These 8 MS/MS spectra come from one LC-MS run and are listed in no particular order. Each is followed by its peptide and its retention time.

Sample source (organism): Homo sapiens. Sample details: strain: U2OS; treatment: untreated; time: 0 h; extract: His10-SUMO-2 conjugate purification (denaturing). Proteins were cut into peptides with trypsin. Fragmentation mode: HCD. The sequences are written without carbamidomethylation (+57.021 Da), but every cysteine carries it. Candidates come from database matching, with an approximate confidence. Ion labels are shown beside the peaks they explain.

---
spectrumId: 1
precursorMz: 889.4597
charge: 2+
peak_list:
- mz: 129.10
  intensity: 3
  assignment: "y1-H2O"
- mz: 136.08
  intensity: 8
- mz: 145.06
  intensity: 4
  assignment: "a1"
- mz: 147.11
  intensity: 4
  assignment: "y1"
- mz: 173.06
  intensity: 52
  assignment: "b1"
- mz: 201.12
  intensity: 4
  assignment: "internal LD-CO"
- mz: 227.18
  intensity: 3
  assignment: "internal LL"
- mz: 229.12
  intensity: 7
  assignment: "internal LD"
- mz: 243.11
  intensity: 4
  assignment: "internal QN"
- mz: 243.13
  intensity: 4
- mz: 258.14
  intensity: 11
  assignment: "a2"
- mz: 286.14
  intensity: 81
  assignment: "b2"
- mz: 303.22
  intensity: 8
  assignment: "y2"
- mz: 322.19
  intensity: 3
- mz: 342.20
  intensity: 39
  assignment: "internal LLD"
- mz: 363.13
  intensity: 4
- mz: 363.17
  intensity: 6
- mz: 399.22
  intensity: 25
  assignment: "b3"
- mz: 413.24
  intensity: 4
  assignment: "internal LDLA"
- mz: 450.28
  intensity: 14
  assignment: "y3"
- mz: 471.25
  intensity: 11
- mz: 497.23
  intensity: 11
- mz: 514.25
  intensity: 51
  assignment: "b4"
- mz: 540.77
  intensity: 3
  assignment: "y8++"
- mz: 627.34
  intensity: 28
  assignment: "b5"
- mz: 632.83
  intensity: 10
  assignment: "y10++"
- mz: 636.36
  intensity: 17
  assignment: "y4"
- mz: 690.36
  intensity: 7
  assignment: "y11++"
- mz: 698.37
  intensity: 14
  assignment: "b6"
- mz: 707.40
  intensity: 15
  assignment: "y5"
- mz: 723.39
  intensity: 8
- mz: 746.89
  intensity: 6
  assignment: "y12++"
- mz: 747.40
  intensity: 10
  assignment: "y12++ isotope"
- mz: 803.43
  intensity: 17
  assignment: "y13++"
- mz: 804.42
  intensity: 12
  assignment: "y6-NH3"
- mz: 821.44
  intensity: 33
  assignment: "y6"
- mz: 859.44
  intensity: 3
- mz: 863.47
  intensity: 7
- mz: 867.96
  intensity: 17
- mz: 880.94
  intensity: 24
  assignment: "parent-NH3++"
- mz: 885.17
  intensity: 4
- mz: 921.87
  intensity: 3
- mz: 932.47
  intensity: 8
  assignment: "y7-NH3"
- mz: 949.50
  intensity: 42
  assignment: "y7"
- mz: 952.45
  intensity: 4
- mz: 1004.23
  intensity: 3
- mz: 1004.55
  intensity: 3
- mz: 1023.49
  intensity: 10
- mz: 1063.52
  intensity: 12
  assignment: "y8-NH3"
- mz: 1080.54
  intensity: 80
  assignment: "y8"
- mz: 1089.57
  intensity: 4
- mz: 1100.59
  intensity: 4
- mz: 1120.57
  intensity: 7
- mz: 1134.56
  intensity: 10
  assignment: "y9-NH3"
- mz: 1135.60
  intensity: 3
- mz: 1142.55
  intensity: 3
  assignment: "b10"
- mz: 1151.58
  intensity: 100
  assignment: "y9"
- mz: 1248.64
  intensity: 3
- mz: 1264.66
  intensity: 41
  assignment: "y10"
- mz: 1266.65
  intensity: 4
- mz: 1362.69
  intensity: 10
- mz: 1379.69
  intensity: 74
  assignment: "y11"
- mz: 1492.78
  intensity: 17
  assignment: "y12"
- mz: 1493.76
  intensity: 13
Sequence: (carb)-ELLDLAMQNAWFRK 99%
RT (min): 97.4

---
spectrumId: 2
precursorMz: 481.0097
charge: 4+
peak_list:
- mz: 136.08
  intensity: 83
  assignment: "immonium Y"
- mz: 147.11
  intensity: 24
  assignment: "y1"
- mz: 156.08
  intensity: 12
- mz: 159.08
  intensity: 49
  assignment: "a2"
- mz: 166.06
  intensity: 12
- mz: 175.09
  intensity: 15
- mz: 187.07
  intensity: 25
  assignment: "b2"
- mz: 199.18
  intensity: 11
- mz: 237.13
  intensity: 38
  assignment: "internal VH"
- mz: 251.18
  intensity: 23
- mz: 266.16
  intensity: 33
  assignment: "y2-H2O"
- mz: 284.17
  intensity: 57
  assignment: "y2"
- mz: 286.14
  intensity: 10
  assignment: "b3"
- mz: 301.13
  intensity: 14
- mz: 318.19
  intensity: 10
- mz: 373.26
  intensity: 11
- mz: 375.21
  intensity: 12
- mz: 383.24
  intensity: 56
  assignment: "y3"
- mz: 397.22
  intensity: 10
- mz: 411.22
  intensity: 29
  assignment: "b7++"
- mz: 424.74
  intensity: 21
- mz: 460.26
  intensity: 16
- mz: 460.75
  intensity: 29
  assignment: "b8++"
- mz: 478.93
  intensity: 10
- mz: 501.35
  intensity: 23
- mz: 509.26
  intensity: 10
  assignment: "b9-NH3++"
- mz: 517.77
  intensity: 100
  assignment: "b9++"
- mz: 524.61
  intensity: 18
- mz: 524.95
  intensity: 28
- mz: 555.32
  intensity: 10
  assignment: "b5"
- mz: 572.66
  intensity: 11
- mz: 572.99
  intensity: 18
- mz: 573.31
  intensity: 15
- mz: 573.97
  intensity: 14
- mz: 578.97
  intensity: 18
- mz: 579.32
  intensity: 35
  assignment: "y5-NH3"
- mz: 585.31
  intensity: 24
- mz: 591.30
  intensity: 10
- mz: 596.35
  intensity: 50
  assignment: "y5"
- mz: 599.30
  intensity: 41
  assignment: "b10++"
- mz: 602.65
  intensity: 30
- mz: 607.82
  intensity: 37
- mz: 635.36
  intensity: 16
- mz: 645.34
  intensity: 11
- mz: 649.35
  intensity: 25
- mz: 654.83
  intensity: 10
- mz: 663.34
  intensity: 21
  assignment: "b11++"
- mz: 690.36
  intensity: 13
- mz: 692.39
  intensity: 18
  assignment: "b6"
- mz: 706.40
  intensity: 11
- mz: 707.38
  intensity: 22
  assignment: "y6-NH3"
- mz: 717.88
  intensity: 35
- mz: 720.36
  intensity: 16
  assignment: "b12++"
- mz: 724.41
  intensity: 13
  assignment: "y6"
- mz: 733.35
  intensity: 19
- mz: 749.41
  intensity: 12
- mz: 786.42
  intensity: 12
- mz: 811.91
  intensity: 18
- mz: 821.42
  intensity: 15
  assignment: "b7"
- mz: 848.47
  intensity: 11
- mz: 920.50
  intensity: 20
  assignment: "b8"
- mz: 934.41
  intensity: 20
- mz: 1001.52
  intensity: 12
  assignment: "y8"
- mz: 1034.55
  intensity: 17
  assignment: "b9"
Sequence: N(deam)AVIRHEVNYQNVVHK 90%
RT (min): 35.6

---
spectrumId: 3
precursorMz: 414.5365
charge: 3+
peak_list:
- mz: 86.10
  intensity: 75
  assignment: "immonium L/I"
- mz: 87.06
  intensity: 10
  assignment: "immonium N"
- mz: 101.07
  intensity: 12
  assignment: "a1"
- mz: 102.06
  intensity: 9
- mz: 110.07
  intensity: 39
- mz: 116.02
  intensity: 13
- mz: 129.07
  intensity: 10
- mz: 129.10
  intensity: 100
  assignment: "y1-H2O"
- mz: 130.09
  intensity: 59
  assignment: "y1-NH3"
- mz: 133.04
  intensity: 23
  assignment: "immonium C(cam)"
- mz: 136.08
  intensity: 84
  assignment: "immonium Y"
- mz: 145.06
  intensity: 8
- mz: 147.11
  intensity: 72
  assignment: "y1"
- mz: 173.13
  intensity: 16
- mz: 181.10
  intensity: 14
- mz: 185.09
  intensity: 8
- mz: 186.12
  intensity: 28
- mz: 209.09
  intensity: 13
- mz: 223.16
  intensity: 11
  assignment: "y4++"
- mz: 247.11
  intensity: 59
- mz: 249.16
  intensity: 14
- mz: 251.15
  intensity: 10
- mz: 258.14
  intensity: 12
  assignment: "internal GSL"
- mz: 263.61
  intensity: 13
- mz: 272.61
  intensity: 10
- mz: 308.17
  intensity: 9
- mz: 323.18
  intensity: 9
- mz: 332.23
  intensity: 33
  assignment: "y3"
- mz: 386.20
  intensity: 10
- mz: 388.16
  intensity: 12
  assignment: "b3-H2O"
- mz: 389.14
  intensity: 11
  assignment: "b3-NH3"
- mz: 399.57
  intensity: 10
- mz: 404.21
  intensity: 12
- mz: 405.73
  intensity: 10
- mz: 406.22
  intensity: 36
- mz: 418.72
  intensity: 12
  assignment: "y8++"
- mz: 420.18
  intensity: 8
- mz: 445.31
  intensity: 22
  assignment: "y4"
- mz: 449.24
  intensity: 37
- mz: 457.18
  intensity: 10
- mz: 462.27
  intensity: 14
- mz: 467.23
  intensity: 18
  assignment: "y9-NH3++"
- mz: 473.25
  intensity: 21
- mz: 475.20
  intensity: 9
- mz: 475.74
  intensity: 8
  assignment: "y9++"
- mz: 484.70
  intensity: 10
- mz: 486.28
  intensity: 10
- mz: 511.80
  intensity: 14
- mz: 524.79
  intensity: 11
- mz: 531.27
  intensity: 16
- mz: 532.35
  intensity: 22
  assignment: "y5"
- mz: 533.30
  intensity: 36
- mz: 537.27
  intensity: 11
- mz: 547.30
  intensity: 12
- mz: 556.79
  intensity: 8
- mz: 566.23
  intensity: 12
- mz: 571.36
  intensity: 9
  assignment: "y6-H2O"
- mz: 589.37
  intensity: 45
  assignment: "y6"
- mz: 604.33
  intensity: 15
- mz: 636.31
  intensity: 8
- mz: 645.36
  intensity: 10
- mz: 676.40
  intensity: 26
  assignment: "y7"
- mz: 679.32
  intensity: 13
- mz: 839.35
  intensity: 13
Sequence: QYNCSGSLGKK 99%
RT (min): 13.7

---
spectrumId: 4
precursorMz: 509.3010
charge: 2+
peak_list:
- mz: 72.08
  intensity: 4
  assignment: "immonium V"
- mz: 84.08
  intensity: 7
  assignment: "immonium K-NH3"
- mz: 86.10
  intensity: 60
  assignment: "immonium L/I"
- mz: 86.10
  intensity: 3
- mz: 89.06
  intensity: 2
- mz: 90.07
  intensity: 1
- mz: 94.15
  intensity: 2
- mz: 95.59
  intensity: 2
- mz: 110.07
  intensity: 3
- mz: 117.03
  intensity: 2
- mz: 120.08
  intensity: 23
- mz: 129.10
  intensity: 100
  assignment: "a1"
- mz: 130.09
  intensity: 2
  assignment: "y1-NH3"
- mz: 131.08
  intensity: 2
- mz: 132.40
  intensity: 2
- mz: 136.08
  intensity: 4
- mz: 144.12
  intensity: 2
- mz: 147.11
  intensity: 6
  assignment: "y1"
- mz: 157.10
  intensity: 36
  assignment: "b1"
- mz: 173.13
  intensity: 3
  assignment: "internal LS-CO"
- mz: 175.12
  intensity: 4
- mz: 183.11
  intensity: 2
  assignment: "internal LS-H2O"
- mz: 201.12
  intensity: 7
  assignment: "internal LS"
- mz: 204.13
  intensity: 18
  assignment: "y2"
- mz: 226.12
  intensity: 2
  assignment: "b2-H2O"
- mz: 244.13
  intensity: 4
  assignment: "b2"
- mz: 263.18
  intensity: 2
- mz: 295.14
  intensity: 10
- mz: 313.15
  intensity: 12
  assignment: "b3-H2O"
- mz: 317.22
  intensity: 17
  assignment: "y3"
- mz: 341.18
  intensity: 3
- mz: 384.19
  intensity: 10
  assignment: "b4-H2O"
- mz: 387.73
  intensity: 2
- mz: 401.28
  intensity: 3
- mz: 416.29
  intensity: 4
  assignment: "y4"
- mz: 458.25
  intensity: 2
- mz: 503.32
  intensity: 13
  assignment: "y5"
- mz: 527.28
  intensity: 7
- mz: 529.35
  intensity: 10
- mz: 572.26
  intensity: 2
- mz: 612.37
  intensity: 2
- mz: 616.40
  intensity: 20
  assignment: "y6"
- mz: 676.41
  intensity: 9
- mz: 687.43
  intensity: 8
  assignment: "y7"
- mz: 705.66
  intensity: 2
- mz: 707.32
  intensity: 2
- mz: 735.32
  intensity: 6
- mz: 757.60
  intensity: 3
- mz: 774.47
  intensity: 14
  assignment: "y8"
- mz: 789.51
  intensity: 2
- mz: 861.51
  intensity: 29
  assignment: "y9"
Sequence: (carb)-ISSALSVLGK 99%
RT (min): 83.4

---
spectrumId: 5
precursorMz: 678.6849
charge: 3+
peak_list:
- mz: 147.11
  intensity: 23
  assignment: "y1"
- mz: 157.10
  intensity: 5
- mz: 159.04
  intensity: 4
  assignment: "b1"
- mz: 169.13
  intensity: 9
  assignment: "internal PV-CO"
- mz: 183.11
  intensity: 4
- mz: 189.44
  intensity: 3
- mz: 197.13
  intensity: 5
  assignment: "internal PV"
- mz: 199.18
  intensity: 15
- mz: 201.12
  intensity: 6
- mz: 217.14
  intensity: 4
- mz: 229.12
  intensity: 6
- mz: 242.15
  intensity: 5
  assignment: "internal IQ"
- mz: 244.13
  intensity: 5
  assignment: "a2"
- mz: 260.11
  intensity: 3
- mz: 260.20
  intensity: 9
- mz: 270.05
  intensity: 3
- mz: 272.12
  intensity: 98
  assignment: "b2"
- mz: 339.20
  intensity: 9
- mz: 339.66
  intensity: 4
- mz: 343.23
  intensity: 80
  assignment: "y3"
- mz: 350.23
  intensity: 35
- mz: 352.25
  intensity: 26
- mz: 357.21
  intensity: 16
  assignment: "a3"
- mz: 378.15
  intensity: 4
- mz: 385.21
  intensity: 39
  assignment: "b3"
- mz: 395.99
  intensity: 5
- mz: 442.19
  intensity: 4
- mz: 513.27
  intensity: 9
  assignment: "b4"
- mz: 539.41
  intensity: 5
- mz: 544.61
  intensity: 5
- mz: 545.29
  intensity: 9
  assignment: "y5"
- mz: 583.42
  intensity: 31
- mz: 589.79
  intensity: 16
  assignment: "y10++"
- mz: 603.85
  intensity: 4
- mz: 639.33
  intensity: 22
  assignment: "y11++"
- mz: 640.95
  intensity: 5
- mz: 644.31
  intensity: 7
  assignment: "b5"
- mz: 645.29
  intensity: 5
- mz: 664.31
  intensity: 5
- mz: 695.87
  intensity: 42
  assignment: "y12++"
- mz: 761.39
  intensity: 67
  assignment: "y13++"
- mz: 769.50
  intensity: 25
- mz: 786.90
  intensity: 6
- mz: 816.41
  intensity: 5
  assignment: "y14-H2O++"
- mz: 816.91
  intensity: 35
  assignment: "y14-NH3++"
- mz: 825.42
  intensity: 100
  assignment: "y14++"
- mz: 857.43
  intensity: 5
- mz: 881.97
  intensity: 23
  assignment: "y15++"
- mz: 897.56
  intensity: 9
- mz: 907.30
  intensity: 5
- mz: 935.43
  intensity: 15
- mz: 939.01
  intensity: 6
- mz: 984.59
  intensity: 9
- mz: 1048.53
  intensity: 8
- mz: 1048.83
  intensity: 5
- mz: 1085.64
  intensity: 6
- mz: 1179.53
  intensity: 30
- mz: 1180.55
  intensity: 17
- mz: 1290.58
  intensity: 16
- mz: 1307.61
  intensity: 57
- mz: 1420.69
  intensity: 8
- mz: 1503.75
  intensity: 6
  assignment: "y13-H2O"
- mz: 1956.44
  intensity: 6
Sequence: (carb)-DLIQMLVQRGYESDPVK 99%
RT (min): 94.4

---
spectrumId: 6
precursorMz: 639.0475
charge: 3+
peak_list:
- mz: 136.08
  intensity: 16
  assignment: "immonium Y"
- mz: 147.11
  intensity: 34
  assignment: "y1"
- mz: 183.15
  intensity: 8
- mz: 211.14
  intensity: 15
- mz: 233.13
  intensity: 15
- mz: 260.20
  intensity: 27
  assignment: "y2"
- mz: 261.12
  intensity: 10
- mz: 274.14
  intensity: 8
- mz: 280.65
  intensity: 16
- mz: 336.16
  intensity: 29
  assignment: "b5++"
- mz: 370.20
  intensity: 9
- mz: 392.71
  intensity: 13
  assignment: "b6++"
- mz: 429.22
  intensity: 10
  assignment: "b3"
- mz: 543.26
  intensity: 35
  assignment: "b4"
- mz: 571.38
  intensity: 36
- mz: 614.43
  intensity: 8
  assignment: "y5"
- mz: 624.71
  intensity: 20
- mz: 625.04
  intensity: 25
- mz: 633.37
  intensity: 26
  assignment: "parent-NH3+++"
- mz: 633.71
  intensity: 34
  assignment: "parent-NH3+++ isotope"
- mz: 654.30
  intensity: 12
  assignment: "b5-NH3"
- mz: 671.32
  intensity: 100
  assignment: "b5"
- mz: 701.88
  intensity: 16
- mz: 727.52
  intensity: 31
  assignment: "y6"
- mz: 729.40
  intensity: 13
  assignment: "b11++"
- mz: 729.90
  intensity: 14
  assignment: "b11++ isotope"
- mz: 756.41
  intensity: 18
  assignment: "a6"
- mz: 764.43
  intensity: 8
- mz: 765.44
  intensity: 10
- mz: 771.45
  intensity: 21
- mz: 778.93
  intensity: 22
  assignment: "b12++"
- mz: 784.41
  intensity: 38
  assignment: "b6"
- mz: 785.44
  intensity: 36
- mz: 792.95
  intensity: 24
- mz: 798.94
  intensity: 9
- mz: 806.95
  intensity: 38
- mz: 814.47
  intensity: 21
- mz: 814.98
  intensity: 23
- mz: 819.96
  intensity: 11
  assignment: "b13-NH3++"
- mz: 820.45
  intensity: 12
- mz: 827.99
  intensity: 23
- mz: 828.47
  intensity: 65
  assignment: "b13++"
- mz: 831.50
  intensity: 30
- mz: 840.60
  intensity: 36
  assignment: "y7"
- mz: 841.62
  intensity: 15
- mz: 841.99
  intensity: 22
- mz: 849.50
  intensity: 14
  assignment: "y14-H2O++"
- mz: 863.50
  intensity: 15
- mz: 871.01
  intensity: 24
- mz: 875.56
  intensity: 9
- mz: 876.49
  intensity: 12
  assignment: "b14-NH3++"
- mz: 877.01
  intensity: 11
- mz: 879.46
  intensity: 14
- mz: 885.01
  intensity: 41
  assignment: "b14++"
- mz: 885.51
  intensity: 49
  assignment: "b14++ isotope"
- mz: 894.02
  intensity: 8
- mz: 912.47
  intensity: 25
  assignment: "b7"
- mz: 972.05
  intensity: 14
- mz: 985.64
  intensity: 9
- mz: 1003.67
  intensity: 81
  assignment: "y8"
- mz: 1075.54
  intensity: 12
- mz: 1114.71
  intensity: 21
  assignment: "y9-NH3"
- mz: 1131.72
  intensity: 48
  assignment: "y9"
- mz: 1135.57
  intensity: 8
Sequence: (carb)-RQTNQLQYLLRVVLK 99%
RT (min): 86.5

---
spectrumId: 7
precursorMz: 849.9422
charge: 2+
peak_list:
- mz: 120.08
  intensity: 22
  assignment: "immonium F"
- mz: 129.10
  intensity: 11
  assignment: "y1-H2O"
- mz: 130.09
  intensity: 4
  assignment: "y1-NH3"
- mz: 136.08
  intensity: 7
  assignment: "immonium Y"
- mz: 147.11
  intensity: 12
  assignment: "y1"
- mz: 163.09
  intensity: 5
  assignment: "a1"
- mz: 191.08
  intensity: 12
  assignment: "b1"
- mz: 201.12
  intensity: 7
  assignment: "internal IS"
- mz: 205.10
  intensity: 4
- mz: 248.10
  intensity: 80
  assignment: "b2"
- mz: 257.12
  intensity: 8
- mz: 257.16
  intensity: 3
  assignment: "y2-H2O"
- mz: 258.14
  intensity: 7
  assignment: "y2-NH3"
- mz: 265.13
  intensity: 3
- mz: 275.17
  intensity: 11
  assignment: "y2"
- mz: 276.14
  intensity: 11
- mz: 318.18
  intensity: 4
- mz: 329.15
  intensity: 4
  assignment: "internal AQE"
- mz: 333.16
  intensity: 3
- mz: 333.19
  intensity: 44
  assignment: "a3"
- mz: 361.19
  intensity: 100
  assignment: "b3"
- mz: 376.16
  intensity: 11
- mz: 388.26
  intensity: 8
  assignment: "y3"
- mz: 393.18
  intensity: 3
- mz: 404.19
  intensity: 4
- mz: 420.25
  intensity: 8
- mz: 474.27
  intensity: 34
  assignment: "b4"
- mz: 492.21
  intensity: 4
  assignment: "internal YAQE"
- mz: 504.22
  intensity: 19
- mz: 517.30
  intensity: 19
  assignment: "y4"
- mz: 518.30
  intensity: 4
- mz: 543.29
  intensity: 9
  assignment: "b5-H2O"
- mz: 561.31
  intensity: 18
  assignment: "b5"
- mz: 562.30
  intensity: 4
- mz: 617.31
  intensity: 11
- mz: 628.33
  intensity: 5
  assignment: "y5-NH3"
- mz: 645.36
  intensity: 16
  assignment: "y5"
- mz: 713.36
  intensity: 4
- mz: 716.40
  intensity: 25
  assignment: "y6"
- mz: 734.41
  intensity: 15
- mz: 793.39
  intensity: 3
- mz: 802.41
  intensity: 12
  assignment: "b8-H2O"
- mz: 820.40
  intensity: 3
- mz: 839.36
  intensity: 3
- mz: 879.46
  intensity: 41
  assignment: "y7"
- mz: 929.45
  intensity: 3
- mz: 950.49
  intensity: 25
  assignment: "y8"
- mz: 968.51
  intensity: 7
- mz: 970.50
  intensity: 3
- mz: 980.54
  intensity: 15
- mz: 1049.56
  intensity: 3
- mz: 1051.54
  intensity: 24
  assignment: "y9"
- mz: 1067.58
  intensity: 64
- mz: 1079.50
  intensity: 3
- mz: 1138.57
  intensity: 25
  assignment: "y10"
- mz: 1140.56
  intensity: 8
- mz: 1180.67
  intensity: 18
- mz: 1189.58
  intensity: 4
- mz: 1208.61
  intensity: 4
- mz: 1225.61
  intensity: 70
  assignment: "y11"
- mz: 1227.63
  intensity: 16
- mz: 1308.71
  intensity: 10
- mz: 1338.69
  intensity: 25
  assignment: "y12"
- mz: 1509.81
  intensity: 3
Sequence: (carb)-FGLISSTAYAQEIQK 99%
RT (min): 82.1

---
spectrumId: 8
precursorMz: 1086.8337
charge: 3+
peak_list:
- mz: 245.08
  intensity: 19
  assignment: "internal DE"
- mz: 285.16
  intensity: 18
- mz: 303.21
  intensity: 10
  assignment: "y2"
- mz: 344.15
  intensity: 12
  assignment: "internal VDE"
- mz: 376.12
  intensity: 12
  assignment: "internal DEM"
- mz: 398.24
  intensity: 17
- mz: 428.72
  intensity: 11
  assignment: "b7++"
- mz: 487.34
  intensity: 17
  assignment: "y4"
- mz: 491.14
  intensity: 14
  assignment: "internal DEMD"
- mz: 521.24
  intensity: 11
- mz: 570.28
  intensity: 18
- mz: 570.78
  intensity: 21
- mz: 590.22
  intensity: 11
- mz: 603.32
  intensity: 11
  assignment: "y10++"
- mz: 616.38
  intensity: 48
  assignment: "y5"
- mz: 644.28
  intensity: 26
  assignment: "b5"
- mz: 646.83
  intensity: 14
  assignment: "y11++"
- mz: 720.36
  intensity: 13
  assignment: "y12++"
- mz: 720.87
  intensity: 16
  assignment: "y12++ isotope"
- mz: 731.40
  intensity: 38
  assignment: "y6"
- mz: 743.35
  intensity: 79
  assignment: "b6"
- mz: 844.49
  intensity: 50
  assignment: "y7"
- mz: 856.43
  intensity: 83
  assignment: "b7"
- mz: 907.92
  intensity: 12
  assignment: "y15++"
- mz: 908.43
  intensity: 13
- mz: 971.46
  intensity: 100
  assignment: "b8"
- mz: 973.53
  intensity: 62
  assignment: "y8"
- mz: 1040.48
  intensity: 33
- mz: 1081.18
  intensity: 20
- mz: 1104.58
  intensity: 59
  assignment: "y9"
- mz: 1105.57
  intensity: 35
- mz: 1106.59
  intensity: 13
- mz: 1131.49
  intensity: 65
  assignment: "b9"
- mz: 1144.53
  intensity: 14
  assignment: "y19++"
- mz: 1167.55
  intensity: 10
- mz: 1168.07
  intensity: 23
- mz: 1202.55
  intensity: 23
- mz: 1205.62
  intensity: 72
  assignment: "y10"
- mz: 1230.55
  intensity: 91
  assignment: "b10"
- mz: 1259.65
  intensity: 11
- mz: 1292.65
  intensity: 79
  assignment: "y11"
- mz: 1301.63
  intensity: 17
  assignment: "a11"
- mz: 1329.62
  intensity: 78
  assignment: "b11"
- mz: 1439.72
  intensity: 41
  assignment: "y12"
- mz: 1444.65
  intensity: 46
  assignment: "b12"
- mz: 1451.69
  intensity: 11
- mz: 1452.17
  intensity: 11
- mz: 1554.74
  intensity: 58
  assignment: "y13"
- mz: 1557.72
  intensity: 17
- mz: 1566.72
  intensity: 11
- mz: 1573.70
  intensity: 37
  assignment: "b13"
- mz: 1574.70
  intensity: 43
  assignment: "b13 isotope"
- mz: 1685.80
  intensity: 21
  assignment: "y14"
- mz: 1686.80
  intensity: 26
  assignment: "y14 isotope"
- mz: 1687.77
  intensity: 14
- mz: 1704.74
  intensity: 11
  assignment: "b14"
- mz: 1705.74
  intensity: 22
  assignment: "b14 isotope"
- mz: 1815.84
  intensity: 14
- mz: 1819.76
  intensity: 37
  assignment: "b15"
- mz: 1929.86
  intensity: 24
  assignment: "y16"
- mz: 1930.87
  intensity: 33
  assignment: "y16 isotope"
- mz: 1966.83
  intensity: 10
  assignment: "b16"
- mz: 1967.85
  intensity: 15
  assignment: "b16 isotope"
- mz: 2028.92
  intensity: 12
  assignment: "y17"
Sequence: (pyro)-QFNRDVLDCVVDEMDFSTMELDEALRK 99%
RT (min): 102.1